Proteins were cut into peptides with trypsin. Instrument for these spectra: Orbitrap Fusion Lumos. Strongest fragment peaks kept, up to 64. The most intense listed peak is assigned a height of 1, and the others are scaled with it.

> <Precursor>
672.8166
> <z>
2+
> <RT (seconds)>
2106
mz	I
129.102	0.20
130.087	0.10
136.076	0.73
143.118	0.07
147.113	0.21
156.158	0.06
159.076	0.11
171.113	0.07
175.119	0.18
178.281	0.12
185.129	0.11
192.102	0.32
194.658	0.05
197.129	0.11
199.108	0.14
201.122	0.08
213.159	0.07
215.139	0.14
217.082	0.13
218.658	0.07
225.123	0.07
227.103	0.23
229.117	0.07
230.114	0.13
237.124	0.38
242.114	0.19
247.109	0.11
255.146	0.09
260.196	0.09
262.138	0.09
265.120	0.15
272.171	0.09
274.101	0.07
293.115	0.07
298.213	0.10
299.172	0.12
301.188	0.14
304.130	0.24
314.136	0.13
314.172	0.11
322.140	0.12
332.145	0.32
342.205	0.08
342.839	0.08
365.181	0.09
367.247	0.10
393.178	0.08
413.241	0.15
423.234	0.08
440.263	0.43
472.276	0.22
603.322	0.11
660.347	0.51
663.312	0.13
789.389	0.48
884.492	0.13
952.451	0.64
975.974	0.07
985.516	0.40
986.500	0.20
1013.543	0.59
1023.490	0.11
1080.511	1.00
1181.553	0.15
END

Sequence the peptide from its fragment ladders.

Precursor m/z 672.8166 at 2+ works out to 1343.619 Da neutral mass.

The y series goes from the C-terminus, and its starting value is water plus a proton (19.018):
y1 175.119: +156.101 = R
y2 272.171: +97.052 = P
y4 440.263: +168.092 = a gap (could be A + P, in either order)
y5 603.322: +163.059 = Y
y6 660.347: +57.025 = G
y7 789.389: +129.042 = E
y8 952.451: +163.062 = Y
y9 1023.490: +71.039 = A
y10 1080.511: +57.021 = G
y11 1181.553: +101.042 = T
Mass difference, last y ion to MH+: 163.07 = Y

b-ion series, N-terminus onward, starting at 1.007 (a proton):
b2 265.120: +264.113 = a gap (could be T + Y, in either order)
b3 322.140: +57.020 = G
b4 393.178: +71.038 = A

From these steps alone: YTGAYEGY[168.092 Da]PR.

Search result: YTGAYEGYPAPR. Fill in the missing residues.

PA weighs 168.090, for the gap of 168.092.
Its calculated mass is 1343.615 Da, and the precursor gives 1343.619.

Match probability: 0.99
Peak assignments: 175.119 = y1 | 272.171 = y2 | 440.263 = y4 | 603.322 = y5 | 660.347 = y6 | 789.389 = y7 | 952.451 = y8 | 1023.490 = y9 | 1080.511 = y10 | 1181.553 = y11 | 265.120 = b2 | 322.140 = b3 | 393.178 = b4 | 255.146 = y2-NH3 | 423.234 = y4-NH3 | 247.109 = b2-H2O | 304.130 = b3-H2O | 237.124 = a2 | 365.181 = a4 | 159.076 = internal TG | 230.114 = internal TGA | 293.115 = internal YE | 136.076 = imm Y